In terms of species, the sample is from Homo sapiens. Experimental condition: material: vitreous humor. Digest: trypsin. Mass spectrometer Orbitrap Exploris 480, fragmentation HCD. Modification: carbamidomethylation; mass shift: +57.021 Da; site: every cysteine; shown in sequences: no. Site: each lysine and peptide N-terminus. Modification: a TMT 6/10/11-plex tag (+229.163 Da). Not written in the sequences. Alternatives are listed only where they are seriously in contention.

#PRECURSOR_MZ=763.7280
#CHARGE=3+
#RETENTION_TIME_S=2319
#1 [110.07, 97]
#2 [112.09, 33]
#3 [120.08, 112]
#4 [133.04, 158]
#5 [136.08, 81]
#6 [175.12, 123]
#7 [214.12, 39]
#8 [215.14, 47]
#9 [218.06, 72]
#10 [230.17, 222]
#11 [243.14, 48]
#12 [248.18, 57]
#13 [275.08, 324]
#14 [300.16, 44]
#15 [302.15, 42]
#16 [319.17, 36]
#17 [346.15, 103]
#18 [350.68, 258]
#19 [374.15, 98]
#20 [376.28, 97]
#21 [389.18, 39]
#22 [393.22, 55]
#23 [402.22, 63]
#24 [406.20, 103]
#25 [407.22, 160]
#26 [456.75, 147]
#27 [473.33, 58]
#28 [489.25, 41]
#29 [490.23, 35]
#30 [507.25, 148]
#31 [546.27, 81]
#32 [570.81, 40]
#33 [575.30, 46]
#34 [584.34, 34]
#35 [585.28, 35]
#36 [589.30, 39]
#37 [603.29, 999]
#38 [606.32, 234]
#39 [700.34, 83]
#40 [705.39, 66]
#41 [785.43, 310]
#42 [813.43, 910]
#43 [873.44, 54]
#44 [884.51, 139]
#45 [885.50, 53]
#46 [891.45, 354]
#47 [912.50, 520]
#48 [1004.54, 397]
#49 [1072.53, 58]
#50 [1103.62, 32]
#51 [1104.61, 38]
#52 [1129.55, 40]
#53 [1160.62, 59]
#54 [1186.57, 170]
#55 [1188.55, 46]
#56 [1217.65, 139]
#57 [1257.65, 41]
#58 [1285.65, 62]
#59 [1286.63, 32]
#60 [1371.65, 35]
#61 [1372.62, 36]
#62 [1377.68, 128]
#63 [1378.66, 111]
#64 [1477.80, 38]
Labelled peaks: 175.12 is y1 +R, 319.17 is y3 +GS, 406.20 is y4 +S, 507.25 is y5 +T, 606.32 is y6 +V, 705.39 is y7 +V, 891.45 is y9 +EG, 1004.54 is y10 +L, 1103.62 is y11 +V, 1160.62 is y12 +G, 1217.65 is y13 +G, 1377.68 is y14 +C, 402.22 is b2 +GD, 489.25 is b3 +S, 546.27 is b4 +G, 603.29 is b5 +G, 700.34 is b6 +P, 813.43 is b7 +L, 912.50 is b8 +V, 1072.53 is b9 +C, 1129.55 is b10 +G, 1186.57 is b11 +G, 1285.65 is b12 +V, 302.15 is y3-NH3, 389.18 is y4-NH3, 490.23 is y5-NH3, 589.30 is y6-NH3, 873.44 is y9-H2O, 585.28 is b5-H2O, 785.43 is a7, 884.51 is a8, 1257.65 is a12, 214.12 is internal GGV, 215.14 is internal LE-CO, 218.06 is internal CG, 243.14 is internal LE, 275.08 is internal CGG, 300.16 is internal LEG, 374.15 is internal VCGG, 112.09 is immonium R-NH3, 133.04 is immonium C(cam), 230.17 is whole tag, 1104.61 is y11 13C
Likeliest peptide: GDSGGPLVCGGVLEGVVTSGSR (confidence 0.99)
Mods: only the fixed ones
Chemical formula: C92[13C]4H162N27[15N]O34S
Monoisotopic mass: 2288.1633 Da
Matched intensity: 80%
From protein: Complement factor D (CFD, P00746)
Organism: Homo sapiens
Observed mass: 2288.162 Da
Residues the ladder does not order: G1-D2, E14-G15, G20-S21